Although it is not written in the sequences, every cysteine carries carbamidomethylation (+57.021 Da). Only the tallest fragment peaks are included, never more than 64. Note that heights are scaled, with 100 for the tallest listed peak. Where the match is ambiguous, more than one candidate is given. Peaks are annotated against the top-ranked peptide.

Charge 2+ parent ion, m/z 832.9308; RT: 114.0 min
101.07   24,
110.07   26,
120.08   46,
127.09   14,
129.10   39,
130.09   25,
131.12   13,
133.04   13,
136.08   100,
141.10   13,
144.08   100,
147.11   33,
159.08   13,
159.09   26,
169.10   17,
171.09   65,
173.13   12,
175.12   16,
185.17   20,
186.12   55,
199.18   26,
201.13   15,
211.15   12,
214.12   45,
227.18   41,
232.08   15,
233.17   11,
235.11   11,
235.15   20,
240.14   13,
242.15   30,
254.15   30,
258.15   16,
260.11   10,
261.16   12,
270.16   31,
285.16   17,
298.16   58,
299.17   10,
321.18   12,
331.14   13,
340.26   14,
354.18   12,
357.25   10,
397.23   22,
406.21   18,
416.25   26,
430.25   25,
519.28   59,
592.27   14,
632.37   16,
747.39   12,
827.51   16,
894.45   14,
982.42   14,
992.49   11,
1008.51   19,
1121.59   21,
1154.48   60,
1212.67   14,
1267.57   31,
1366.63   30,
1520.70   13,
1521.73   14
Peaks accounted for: 147.11 y1 +K | 321.18 y3 +SS | 519.28 y5 +PT | 632.37 y6 +L | 747.39 y7 +D | 894.45 y8 +F | 1008.51 y9 +N | 1121.59 y10 +L | 214.12 b2 +NV | 285.16 b3 +A | 129.10 y1-H2O | 130.09 y1-NH3 | 186.12 a2 | 331.14 internal-VAC | 120.08 imm. F | 133.04 imm. C(cam)
Likeliest peptide: NVACVLNFDLPTSSK - 0.90
Molecular formula: C72H117N19O24S; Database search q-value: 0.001; Neutral mass: 1663.847 Da; Order taken from the database: N1-V2, C4-V5, P11-T12

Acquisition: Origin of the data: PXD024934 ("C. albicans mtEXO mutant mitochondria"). The sample comes from Candida albicans. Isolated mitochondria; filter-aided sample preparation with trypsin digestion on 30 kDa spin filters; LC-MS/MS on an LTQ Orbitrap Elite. Experimental condition: material: isolated mitochondria; extract: FASP trypsin digest. Cleaved with trypsin. Spectra were acquired by HCD fragmentation; the instrument was LTQ Orbitrap Elite.